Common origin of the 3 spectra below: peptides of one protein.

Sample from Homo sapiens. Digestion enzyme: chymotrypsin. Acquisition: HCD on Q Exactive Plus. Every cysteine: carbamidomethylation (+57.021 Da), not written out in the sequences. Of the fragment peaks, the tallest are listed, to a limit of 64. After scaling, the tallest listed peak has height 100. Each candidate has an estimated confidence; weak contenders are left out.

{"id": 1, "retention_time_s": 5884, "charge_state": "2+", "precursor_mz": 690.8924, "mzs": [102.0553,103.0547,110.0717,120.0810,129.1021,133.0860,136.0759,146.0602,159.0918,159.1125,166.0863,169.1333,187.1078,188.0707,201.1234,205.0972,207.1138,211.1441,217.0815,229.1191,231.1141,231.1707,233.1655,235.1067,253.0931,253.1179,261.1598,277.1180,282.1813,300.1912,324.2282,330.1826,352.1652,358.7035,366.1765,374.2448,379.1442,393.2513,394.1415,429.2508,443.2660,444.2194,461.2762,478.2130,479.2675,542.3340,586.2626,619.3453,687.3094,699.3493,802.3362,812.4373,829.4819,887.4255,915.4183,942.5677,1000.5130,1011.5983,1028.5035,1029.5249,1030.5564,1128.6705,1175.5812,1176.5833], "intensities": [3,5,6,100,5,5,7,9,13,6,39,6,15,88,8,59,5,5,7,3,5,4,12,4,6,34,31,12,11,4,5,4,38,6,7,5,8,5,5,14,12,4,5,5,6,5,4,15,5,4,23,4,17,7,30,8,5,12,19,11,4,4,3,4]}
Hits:
1. KTEFLPLLSVSF (confidence 99%)
Peaks accounted for:
immonium E	102.06
immonium F	120.08
y1	166.09
y2-H2O	235.11
y2	253.12
int. LSV-H2O	282.18
int. LSV	300.19
int. LPL	324.23
b6++	358.70
b5	619.35
b7	829.48
b8	942.57
b10	1128.67

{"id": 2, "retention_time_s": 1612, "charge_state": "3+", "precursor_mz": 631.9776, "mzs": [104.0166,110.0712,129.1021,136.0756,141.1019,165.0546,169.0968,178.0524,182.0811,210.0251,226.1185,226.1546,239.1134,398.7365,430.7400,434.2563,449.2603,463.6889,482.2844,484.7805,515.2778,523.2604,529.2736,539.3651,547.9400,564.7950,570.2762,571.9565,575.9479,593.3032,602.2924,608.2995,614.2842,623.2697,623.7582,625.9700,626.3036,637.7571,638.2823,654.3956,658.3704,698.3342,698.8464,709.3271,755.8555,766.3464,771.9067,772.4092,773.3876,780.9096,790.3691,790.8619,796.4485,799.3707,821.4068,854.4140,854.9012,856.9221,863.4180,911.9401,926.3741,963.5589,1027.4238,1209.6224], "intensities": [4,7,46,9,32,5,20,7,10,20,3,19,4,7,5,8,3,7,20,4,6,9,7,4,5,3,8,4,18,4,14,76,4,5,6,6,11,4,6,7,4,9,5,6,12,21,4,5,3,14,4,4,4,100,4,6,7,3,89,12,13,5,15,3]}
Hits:
1. APKSDRIVTCGADRNAY (confidence 99%)
Peaks accounted for:
immonium Y	136.08
a2	141.10
b2	169.10
y1	182.08
int. PK	226.15
b8++	434.26
y8++	463.69
b9++	484.78
y4	523.26
b10++	564.80
y15+++	575.95
b11++	593.30
y16+++	608.30
p-H2O+++	625.97
p-NH3+++	626.30
y5	638.28
y12++	698.33
y6	709.33
y13++	755.86
y7	766.35
y14-H2O++	790.37
y14-NH3++	790.86
y14++	799.37
b15++	821.41
y15-H2O++	854.41
y15-NH3++	854.90
b16++	856.92
y15++	863.42
y16++	911.94
y8	926.37
y9	1027.42

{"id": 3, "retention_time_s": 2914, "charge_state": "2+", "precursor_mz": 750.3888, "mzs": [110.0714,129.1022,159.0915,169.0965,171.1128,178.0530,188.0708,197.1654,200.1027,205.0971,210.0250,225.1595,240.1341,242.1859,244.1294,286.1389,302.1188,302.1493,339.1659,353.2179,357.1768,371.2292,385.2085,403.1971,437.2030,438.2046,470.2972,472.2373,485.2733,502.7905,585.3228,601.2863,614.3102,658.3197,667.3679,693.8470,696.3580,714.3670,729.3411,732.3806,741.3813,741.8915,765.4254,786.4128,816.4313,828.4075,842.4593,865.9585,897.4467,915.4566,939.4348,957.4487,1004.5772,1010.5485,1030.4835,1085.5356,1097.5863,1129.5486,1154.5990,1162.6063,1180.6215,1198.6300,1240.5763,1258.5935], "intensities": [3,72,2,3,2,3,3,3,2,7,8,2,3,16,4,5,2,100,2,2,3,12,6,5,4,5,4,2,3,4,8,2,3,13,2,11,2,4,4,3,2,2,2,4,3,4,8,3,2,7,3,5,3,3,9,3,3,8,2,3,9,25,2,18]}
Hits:
1. IKEVDEKPASTPW (confidence 99%)
Peaks accounted for:
immonium W	159.09
int. PA	169.10
y1	205.10
b2-NH3	225.16
b2	242.19
int. STP	286.14
y2	302.15
b3-H2O	353.22
int. PAST	357.18
b3	371.23
y3	403.20
b4	470.30
int. KEVD	472.24
b5	585.32
y6	658.32
y12++	693.85
b6-H2O	696.36
b6	714.37
p-H2O++	741.38
y7	786.41
b7	842.46
y8-H2O	897.45
y8	915.46
b9	1010.55
y9	1030.48
b10	1097.59
y10	1129.55
b11-H2O	1180.62
b11	1198.63
y11-H2O	1240.58
y11	1258.59

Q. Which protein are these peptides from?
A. Actin-related protein 2/3 complex subunit 1A (ARPC1A, Q92747).

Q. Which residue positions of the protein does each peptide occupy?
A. APKSDRIVTCGADRNAY (61-77), IKEVDEKPASTPW (173-185), KTEFLPLLSVSF (243-254).

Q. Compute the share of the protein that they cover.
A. Out of 370 residues, 42; that is 11%.